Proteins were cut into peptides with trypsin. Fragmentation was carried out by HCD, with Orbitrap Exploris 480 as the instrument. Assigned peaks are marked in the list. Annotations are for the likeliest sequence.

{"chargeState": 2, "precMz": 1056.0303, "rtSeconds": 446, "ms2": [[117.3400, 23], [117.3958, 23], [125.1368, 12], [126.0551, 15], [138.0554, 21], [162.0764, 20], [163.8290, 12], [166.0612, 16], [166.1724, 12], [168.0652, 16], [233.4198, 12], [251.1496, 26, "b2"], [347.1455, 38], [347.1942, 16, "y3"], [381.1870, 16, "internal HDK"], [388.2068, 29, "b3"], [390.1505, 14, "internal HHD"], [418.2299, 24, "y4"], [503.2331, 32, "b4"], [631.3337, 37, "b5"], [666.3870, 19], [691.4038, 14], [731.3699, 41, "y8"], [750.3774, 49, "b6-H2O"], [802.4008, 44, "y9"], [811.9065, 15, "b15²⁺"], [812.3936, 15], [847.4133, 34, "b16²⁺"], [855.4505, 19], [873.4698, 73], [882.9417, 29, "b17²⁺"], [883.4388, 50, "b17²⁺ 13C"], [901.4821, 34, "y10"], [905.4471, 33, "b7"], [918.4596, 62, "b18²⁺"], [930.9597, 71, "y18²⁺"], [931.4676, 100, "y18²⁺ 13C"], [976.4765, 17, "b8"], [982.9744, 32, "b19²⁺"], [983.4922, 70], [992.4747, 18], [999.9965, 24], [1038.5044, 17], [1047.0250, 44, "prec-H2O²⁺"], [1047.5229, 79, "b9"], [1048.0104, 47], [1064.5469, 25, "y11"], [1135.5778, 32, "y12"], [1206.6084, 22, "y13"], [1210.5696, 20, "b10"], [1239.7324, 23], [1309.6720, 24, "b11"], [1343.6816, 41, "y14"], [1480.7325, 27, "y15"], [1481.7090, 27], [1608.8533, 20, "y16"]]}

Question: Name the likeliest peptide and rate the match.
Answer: IHHDKHHAAYVAGANAAAEK
Estimated probability: 99%